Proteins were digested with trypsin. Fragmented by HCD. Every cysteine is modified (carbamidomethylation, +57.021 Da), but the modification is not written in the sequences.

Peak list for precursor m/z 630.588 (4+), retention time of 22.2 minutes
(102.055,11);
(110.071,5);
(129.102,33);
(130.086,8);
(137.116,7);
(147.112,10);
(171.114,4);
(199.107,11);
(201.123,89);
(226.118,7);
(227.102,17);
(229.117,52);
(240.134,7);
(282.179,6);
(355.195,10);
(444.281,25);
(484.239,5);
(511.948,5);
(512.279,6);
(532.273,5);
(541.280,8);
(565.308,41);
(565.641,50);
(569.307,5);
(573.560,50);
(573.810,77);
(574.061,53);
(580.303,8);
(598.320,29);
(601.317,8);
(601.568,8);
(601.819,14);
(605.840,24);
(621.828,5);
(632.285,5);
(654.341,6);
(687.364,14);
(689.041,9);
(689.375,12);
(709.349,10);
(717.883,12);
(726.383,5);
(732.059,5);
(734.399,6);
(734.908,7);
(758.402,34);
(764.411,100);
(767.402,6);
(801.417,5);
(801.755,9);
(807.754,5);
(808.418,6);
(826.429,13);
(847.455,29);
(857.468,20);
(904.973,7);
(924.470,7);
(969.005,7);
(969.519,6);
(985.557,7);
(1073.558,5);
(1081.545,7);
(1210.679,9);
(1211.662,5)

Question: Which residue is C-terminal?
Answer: It is lysine (K).

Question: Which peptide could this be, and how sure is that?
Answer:
1. VEPEKKDPEKEPQKVANEPSLK (prob. 99%)

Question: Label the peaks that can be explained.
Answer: 147.112 is y1 | 444.281 is y4 | 687.364 is y6 | 758.402 is y7 | 857.468 is y8 | 985.557 is y9 | 1210.679 is y11 | 605.840 is y11++ | 847.455 is y15++ | 565.308 is y15+++ | 904.973 is y16++ | 689.041 is y18+++ | 732.059 is y19+++ | 764.411 is y20+++ | 573.560 is y20++++ | 229.117 is b2 | 826.429 is b7 | 129.102 is y1-H2O | 130.086 is y1-NH3 | 808.418 is b7-H2O | 201.123 is a2 | 171.114 is internal VA | 199.107 is internal EP-CO | 226.118 is internal PQ | 227.102 is internal EP | 355.195 is internal PEK | 484.239 is internal EPEK | 598.320 is internal PEKKD | 709.349 is internal PEKEPQ | 102.055 is Imm-E | 565.641 is y15+++ iso1 | 573.810 is y20++++ iso1 | 574.061 is y20++++ iso2 | 689.375 is y18+++ iso1